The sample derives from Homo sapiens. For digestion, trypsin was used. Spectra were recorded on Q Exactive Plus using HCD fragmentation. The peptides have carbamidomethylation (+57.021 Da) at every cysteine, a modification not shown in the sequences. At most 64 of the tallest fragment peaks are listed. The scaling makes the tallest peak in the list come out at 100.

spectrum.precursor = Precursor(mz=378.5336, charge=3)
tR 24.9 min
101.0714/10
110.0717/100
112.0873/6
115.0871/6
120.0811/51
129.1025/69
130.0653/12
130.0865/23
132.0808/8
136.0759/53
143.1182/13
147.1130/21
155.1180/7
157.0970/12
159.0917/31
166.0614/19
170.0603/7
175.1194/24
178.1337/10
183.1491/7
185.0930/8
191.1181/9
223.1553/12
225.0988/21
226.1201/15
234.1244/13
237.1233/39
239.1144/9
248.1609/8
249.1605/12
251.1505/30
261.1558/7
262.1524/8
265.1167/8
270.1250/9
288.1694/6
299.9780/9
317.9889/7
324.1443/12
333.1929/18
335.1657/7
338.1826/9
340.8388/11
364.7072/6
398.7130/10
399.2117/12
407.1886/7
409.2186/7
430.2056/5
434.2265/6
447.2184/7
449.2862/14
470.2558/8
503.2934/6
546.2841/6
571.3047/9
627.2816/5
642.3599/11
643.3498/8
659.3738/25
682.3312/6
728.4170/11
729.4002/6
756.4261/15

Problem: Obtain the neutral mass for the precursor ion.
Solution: 1132.579 Da, found by subtracting 1.00728 from the m/z and multiplying the difference by 3.

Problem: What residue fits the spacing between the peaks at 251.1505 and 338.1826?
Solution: Gap 87.0321: serine (S), residue mass 87.0320.

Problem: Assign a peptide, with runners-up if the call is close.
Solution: LHSPQTHWK
Estimated confidence: confident

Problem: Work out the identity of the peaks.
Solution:
101.07,imm. Q
110.07,imm. H
129.10,y1-H2O
130.09,y1-NH3
147.11,y1
159.09,imm. W
223.16,a2
251.15,b2
333.19,y2
338.18,b3
340.84,y8³⁺
398.71,y6²⁺
470.26,y3
571.30,y4
682.33,y5-NH3